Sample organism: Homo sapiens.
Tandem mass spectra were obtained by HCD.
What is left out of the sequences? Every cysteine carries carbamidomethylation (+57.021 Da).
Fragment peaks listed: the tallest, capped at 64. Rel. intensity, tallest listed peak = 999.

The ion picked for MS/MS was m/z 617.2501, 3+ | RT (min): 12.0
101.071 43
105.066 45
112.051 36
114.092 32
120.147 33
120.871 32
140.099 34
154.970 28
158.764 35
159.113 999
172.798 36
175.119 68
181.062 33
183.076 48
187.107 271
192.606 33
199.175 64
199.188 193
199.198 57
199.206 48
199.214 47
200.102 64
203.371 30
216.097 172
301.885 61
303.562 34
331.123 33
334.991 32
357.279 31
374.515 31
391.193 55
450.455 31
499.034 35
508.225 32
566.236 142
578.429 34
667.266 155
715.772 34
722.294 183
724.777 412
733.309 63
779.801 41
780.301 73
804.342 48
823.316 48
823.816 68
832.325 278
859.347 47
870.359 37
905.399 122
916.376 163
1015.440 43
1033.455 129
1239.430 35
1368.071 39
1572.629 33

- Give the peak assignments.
  159.113 a2+ | 724.777 y13++ | 832.325 y15++ | 187.107 b2+ | 722.294 y6+ | 216.097 internal SQ | 916.376 y8+ | 667.266 y12++ | 566.236 y10++ | 780.301 y14-NH3++ | 823.816 y15-NH3++ | 175.119 y1+ | 391.193 y3+ | 823.316 y15-H2O++ | 859.347 y7+ | 101.071 immonium Q | 779.801 y14-H2O++ | 715.772 y13-H2O++ | 331.123 internal SQD

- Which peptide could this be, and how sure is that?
  #1 SVSQDSDSQGHSEDSER (confidence 0.99)

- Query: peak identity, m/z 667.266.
  The ion at m/z 667.266 is y12++, corresponding to the last 12 residues (SDSQGHSEDSER), charge 2+.

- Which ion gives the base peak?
  That's a2+ at m/z 159.113, in other words the first 2 residues (SV), charge 1+, minus CO.

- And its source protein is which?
  Filaggrin (FLG, P20930), residues 620 to 636.

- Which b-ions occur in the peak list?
  b2.